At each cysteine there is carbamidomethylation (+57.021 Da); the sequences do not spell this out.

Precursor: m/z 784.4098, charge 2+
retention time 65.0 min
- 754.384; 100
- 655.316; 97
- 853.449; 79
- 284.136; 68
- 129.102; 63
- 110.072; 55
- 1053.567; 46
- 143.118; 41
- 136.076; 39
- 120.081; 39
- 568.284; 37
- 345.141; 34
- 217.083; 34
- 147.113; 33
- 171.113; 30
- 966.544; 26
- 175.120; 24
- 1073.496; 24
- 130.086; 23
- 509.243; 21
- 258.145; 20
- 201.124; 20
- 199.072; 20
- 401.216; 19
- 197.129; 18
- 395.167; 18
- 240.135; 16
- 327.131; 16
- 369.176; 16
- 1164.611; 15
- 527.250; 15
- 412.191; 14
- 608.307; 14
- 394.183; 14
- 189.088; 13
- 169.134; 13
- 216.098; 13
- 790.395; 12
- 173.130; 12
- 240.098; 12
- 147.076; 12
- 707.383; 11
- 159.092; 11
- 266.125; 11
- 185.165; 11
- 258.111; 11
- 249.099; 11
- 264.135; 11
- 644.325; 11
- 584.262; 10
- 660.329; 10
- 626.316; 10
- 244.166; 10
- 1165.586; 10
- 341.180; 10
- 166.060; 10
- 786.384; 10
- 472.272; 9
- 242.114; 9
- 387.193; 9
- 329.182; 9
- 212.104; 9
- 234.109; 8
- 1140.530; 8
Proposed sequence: GISEQSLVVSGVQHQ
Estimated confidence: near certain
PTMs: none
Molecular formula: C66H110N20O24
Calculated monoisotopic mass: 1566.8002 Da
Share of listed intensity explained: 61%
Cleavages seen: 11 of 14
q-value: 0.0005
Cleavage: one end was not made by the enzyme
Residues whose order the peaks leave open: G1-I2, E4-Q5, G11-V12
Fragment ions:
  754.384 y7
  655.316 y6
  853.449 y8
  284.136 y2
  110.072 imm(H)
  1053.567 y10
  143.118 a2
  568.284 y5
  345.141 internal SEQ
  217.083 internal SE
  171.113 b2
  966.544 y9
  258.145 b3
  201.124 internal IS
  199.072 internal SE-H2O
  395.167 y3-NH3
  240.135 b3-H2O
  327.131 internal SEQ-H2O
  369.176 b4-H2O
  1164.611 y11-NH3
  412.191 y3
  394.183 y3-H2O
  189.088 internal SE-CO
  216.098 internal QS
  173.130 internal IS-CO
  147.076 y1
  266.125 y2-H2O
  584.262 b6-H2O
  329.182 internal QSL

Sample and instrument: The sample originates from Homo sapiens. Sample conditions: material: wound fluid; clinical group: fingertip amputation wound; treatment: silicone finger cap. The digesting enzyme was trypsin. Tandem mass spectra were obtained on Q Exactive HF.